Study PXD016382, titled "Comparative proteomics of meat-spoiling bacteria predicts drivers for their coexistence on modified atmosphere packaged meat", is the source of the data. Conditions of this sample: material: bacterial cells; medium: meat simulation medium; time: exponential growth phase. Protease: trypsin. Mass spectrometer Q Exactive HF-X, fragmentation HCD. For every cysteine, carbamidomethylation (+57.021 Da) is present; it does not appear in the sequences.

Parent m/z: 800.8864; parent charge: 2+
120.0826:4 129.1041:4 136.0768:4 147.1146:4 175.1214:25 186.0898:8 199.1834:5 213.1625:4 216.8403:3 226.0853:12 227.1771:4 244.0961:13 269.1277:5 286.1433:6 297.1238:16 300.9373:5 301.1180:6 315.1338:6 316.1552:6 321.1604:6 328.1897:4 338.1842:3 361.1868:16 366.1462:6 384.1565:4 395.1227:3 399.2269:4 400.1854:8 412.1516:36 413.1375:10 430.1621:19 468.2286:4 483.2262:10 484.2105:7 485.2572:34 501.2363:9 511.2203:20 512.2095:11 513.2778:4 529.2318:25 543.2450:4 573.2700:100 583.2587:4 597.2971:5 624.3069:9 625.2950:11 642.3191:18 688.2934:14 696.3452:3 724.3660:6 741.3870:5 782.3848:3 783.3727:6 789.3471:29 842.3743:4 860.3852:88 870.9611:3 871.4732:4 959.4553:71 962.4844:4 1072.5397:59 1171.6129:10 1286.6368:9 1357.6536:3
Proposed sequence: ENADVLVATDPDADR
Conf.: 99%
Formula: C65H105N19O28
Calculated monoisotopic mass: 1599.7376 Da
Precursor mass error: +12.9 ppm
Explained intensity: 81%
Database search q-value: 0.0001
Protein: Phosphoglucomutase (RAK27_08770, A0AAW9K4Y3)
Protein's organism: Carnobacterium maltaromaticum
Precursor neutral mass: 1599.758 Da
Residues the ladder does not order: E1-N2, P11-D12, A13-D14
Fragment ions:
* 175.1214 = y1
* 186.0898 = int. NA
* 213.1625 = int. VL
* 226.0853 = b2-H2O
* 244.0961 = b2
* 286.1433 = int. ADV
* 297.1238 = b3-H2O
* 301.1180 = int. NAD
* 315.1338 = b3
* 328.1897 = int. DVL
* 361.1868 = y3
* 399.2269 = int. ADVL
* 400.1854 = int. NADV
* 412.1516 = b4-H2O
* 413.1375 = b4-NH3
* 430.1621 = b4
* 501.2363 = a5
* 511.2203 = b5-H2O
* 512.2095 = b5-NH3
* 529.2318 = b5
* 573.2700 = y5
* 624.3069 = b6-H2O
* 625.2950 = b6-NH3
* 642.3191 = b6
* 688.2934 = y6
* 724.3660 = b7-NH3
* 741.3870 = b7
* 789.3471 = y7
* 842.3743 = y8-H2O
* 860.3852 = y8
* 959.4553 = y9
* 1072.5397 = y10
* 1171.6129 = y11
* 1286.6368 = y12